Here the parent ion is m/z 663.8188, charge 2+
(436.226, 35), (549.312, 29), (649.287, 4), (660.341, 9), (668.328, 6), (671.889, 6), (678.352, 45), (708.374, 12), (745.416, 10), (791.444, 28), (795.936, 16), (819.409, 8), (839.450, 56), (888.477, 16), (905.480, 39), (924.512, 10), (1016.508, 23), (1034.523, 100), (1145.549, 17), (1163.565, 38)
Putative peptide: YEENLELSMAK [firm, 99%]
Modifications: none | Theoretical neutral mass: 1325.6173 Da | Mass error: +4.3 ppm | Explained intensity: 73% | Cleavages seen: 7 of 10 | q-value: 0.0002 | Order not shown by the fragments: S8-K11
Fragment annotation: 436.226 = y4; 549.312 = y5; 649.287 = b5; 660.341 = y6-H2O; 678.352 = y6; 791.444 = y7; 905.480 = y8; 1016.508 = y9-H2O; 1034.523 = y9; 1145.549 = y10-H2O; 1163.565 = y10

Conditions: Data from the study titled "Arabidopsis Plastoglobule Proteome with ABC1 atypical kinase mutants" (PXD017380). Sample organism: Arabidopsis thaliana. Conditions of this sample: strain: Col-0; time: 2.5 weeks growth; medium: soil, 16 hour photoperiod. The enzyme used for digestion was trypsin. These spectra were measured on Q Exactive.